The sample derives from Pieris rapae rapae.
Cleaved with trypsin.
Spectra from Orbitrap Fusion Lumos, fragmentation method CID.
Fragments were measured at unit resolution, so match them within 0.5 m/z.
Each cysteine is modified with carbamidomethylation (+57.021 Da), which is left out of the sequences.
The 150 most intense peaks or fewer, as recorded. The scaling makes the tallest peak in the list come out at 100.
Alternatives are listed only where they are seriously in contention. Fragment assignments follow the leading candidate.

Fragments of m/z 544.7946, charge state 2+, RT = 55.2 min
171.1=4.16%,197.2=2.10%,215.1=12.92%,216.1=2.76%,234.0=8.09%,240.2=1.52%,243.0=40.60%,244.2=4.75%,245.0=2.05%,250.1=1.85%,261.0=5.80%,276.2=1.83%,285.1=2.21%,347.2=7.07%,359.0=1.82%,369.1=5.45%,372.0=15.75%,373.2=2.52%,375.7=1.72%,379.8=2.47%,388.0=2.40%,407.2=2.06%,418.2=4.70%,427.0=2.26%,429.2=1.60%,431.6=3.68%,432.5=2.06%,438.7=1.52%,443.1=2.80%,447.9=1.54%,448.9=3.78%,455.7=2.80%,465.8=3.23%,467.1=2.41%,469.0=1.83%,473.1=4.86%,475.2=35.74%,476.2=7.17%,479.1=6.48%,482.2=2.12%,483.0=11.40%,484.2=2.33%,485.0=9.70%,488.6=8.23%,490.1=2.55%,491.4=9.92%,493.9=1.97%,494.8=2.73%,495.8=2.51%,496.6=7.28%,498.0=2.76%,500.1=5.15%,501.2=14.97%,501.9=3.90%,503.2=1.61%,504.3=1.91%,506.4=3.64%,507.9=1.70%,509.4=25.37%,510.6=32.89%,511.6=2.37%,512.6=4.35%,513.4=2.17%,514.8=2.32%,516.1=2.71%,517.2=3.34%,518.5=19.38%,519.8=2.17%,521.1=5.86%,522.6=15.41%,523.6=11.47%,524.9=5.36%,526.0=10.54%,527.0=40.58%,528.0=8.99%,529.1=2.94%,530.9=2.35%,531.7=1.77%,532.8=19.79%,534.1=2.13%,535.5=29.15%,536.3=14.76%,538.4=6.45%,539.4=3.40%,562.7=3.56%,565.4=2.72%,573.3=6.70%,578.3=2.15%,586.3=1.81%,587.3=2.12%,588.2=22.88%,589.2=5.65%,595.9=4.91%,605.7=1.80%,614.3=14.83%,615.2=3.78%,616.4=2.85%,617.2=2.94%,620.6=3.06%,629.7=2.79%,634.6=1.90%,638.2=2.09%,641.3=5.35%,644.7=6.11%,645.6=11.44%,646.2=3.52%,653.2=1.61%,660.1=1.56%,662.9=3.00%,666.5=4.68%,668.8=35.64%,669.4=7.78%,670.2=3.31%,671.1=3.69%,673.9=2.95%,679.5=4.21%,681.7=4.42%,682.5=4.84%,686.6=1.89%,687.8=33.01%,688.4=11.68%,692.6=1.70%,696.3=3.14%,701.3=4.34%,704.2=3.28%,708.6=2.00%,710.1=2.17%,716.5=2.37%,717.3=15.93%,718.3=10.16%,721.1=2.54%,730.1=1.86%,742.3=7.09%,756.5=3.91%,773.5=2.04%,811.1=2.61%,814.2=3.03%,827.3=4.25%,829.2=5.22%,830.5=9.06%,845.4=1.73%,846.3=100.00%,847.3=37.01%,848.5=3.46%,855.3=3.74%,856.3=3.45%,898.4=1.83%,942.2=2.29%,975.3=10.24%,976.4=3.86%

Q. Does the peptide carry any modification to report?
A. No, nothing to report.

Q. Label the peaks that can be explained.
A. a2 = 215.1, y2 = 234.0, b2 = 243.0, y3 = 347.2, b3 = 372.0, b3 13C = 373.2, y4 = 418.2, a4 = 473.1, y5 = 475.2, y5 13C = 476.2, y9 2+ = 488.6, b4 = 501.2, parent-H2O 2+ = 535.5, y6 = 588.2, y6 13C = 589.2, b5 = 614.3, b5 13C = 615.2, b6 = 671.1, y7 = 717.3, b7 = 742.3, y8 = 846.3, y8 13C = 847.3, b8 = 855.3, y9 = 975.3, y9 13C = 976.4

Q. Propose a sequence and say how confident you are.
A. IEEELGALSK
Reliability: 99%